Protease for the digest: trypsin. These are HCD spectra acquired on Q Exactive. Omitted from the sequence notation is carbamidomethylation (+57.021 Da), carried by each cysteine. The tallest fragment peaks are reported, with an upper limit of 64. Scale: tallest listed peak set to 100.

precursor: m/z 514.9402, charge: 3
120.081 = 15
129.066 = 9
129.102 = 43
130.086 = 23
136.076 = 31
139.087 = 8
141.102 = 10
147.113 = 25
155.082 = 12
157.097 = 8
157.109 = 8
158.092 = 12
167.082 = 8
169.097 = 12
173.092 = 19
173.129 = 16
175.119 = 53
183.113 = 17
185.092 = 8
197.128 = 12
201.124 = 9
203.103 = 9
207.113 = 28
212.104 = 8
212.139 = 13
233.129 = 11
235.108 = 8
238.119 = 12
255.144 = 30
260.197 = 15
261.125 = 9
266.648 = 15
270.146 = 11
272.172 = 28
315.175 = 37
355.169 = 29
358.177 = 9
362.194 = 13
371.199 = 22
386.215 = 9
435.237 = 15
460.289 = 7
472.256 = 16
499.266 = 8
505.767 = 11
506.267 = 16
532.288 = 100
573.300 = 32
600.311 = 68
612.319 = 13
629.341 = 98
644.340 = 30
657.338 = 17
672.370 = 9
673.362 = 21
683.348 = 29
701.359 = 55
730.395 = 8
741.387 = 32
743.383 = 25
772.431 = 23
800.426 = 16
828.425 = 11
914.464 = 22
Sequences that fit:
- TQRVDTVNPPYPR (0.99)
Calculated monoisotopic mass: 1541.7950 Da | Precursor mass error: +2.4 ppm | Share of listed intensity explained: 61% | Precursor neutral mass: 1541.799 Da | Stretches of unproven order: T1-R3, V4-D5
Peak labels:
136.08  Y immonium
157.11  y1-H2O
158.09  y1-NH3
173.13  internal TV-CO
175.12  y1
183.11  internal TV-H2O
201.12  internal TV
212.10  b2-H2O
233.13  internal PY-CO
255.14  y2-NH3
261.13  internal PY
266.65  y4(2+)
272.17  y2
315.18  y5(2+)
358.18  internal PPY
386.22  b3
435.24  y3
472.26  y8(2+)
499.27  internal QRVD
506.27  b9(2+)
532.29  y4
600.31  b5
612.32  y5-NH3
629.34  y5
673.36  a6
683.35  b6-H2O
701.36  b6
743.38  y6
772.43  a7
800.43  b7
914.46  b8